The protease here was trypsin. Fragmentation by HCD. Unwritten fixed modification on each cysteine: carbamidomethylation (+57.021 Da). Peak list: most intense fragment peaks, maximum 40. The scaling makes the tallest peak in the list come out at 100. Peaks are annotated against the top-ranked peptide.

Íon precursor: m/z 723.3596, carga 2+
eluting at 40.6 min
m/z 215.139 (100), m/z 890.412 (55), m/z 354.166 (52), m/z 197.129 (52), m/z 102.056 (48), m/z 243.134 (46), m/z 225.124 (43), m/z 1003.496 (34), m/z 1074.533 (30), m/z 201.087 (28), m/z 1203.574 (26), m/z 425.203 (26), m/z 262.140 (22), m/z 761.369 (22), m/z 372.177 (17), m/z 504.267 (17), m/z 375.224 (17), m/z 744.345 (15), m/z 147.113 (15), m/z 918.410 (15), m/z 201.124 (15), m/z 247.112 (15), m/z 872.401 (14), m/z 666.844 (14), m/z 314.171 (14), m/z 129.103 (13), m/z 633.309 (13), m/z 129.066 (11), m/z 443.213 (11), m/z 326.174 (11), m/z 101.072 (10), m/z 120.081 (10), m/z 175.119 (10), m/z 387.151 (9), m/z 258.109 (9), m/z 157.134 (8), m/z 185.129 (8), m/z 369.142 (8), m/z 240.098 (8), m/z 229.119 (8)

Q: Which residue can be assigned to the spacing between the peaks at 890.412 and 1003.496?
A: The spacing of 113.084 matches leucine or isoleucine (L/I), whose residue mass is 113.084.

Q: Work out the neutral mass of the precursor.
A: That works out to 1444.705 Da: (m/z − 1.00728) × 2.

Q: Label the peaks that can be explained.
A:
  147.113 y1 +K
  262.140 y2 +D
  375.224 y3 +L
  504.267 y4 +E
  633.309 y5 +E
  761.369 y6 +Q
  890.412 y7 +E
  1003.496 y8 +L
  1074.533 y9 +A
  1203.574 y10 +E
  243.134 b2 +EL
  372.177 b3 +E
  443.213 b4 +A
  129.103 y1-H2O
  744.345 y6-NH3
  872.401 y7-H2O
  225.124 b2-H2O
  354.166 b3-H2O
  425.203 b4-H2O
  102.056 a1
  215.139 a2
  157.134 AL-CO internal
  185.129 AL internal
  201.087 EA internal
  201.124 LD-CO internal
  229.119 LD internal
  240.098 EQ-H2O internal
  258.109 EQ internal
  314.171 LEA internal
  369.142 EQE-H2O internal
  387.151 EQE internal
  101.072 imm. Q

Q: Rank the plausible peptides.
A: {"ELEALEQEELDK": "90%"}

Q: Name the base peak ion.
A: Peak m/z 215.139 -> a2: the first 2 residues (EL), charge 1+, minus CO.

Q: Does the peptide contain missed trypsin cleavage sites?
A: No missed cleavages.

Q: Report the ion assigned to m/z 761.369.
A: Ion y6 is the peak at m/z 761.369: the last 6 residues (QEELDK), charge 1+.

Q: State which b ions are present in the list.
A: b2, b3 and b4.